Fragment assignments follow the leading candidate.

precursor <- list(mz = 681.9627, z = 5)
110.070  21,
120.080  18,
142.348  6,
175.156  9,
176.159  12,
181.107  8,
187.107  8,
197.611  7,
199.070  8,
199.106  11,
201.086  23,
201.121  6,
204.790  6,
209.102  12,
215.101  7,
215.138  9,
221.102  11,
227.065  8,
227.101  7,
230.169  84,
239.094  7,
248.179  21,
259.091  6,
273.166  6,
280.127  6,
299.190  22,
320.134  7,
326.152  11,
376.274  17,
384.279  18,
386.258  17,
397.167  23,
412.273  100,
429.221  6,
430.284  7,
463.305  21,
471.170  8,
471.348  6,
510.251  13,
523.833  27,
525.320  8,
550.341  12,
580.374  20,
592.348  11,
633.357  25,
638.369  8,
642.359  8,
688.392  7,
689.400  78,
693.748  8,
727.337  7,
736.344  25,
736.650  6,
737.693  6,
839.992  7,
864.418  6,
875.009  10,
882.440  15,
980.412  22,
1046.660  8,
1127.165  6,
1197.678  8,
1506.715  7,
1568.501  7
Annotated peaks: b2-H3PO4 at 412.273 | whole tag at 230.169 | y4 at 689.400 | y5++ at 523.833 | b4 at 736.344 | int AE at 201.086 | b1 at 397.167 | b6 at 980.412 | y2 at 463.305 | imm. H at 110.070 | y6++ at 580.374 | imm. F at 120.080 | y1 at 376.274 | b6-H3PO4 at 882.440 | b2 at 510.251 | int HA at 209.102 | y3 at 592.348 | int PE-CO at 199.106 | y11++ at 875.009 | int DV-CO at 187.107 | b4-H3PO4 at 638.369 | y5 at 1046.660 | int PEED at 471.170 | int HA-CO at 181.107 | int PE at 227.101 | int DV at 215.101 | int IK(+229.16) at 471.348 | int EE at 259.091
Suggested sequence: (+229.16)-S(+79.97)LPEEDVAEIQHAEEFLIK(+229.16)PESK(+229.16)
ID confidence: 0.99
PTMs: a TMT 6/10/11-plex tag on the N-terminus, phosphorylation on S1, a TMT 6/10/11-plex tag on K19 and a TMT 6/10/11-plex tag on K23
Elemental formula: C141[13C]12H245N31[15N]3O50P
Calculated mass: 3404.7725 Da
Precursor mass error: +1.4 ppm
Matched intensity: 65%
Bonds covered: 11 of 22
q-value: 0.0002
Protein: H/ACA ribonucleoprotein complex subunit DKC1 (DKC1, O60832)
Location: 21-43
Species: Homo sapiens

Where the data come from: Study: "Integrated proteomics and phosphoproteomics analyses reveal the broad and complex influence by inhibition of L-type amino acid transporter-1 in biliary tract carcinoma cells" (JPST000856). The sample material stems from Homo sapiens. Conditions of this sample: strain: KKU-100; material: biliary tract cancer cells; extract: IMAC phosphopeptide enrichment. Digestion of the proteins employed trypsin. Run on Q Exactive.